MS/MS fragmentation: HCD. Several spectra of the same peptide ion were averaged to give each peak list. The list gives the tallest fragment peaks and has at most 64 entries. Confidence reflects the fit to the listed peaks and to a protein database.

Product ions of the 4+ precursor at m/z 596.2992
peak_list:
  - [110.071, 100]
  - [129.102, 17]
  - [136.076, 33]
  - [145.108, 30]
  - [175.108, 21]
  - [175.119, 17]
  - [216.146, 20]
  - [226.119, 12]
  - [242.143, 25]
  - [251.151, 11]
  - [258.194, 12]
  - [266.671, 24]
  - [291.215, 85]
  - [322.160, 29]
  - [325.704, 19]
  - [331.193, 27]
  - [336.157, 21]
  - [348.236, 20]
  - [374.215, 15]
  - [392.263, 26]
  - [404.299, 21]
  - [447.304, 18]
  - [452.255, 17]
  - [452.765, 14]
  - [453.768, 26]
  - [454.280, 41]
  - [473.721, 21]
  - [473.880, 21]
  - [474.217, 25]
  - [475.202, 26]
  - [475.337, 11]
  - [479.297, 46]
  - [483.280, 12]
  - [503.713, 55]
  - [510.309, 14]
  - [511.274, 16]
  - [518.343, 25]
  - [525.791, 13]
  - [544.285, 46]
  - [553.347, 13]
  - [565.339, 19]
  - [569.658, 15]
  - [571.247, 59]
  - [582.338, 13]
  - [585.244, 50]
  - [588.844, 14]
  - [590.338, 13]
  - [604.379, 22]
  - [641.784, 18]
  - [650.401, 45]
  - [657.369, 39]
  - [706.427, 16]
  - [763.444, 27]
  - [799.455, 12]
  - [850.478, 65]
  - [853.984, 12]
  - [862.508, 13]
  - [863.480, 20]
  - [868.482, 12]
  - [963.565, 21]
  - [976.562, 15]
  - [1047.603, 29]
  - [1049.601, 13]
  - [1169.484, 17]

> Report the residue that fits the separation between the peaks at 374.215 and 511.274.
The gap equals 137.059 and corresponds to histidine (H), which has a residue mass of 137.059.

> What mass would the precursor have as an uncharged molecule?
The value is 2381.168 Da, the product of (m/z − 1.00728) and 4.

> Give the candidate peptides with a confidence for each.
(+144.10)-GATHC(+57.02)YDGYIHLSGGGLSTK(+144.10), 0.99

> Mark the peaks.
Imm-H 110.07, Imm-Y 136.08, cleaved tag 145.11, internal IH 251.15, y1+ 291.22, b5++ 336.16, b3+ 374.22, y2+ 392.26, b11+++ 473.88, b11+++ isotope 474.22, b7++ 475.20, y3+ 479.30, a4+ 483.28, b8++ 503.71, b4+ 511.27, b9++ 585.24, b10++ 641.78, y6+ 706.43, y7+ 763.44, y8+ 850.48, y9+ 963.57, b9+ 1169.48

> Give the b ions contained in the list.
b3, b4, b5, b7, b8, b9, b10 and b11.

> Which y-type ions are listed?
y1, y2, y3, y6, y7, y8 and y9.